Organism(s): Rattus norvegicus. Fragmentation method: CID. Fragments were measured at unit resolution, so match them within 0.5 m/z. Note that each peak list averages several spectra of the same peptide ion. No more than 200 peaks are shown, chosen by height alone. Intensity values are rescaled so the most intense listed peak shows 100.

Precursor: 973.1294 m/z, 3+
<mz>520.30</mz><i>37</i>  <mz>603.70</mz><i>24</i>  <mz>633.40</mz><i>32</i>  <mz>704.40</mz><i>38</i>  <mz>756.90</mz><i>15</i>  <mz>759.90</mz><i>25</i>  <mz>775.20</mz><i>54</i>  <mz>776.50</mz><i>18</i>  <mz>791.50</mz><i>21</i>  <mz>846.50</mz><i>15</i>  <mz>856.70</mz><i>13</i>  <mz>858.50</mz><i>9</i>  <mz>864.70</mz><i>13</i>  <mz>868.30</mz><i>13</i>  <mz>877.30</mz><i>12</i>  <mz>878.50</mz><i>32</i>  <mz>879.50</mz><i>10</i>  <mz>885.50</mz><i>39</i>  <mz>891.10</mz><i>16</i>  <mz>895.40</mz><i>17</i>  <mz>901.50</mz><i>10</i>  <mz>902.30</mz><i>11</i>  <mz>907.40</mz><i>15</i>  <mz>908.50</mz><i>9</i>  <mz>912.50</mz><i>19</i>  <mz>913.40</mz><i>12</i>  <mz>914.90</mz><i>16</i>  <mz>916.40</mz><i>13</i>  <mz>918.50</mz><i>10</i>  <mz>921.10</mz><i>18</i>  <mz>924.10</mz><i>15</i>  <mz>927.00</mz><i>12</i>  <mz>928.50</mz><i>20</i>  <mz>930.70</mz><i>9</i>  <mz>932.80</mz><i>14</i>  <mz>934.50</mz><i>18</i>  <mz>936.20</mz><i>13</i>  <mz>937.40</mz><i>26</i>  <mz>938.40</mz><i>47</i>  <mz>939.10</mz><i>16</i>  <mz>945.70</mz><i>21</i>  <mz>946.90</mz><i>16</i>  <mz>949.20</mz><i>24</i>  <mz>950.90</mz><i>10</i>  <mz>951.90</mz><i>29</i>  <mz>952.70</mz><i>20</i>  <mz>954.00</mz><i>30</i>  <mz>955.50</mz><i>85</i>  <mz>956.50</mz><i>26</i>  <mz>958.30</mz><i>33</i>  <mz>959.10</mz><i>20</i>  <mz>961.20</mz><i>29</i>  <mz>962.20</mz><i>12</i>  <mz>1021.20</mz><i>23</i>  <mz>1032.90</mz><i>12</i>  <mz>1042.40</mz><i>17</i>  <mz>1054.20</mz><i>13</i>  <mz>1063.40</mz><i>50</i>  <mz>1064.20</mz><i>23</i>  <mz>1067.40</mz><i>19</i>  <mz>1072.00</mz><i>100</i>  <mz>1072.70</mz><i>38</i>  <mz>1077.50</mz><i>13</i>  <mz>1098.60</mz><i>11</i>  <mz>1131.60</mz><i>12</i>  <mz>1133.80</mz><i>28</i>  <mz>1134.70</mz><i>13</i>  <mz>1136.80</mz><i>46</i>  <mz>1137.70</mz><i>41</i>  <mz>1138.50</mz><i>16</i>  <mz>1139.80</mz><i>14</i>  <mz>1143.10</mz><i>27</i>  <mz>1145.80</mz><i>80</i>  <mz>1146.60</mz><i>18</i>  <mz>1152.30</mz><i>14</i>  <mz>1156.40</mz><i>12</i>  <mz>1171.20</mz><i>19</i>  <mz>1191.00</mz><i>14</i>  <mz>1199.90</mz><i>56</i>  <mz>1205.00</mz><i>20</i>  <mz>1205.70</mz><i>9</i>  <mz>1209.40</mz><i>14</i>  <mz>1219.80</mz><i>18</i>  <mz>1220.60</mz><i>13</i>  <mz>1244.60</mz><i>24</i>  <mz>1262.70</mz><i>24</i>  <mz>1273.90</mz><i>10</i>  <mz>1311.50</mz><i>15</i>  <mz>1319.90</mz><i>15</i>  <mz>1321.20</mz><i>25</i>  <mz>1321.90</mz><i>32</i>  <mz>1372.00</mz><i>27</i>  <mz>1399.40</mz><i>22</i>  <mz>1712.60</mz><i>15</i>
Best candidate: DYDSFFPVAEDISLLQQASSALDETR (confidence 99%)
Mods: none; Stretches of unproven order: D1-D3, S4-F5, P7-A9, E10-I12, S13-L15, Q17-A18, D23-E24, T25-R26
Fragment ions: 520.30 = y4, 633.40 = y5, 704.40 = y6, 759.90 = y14^2, 775.20 = b6, 791.50 = y7, 878.50 = y8, 879.50 = y8+i, 921.10 = b16^2, 938.40 = y17^2, 1072.00 = y20^2, 1077.50 = y10, 1098.60 = b20-H2O^2, 1136.80 = y21-H2O^2, 1143.10 = b21^2, 1145.80 = y21^2, 1199.90 = b22^2, 1205.70 = y11, 1262.70 = y23^2, 1321.90 = b24^2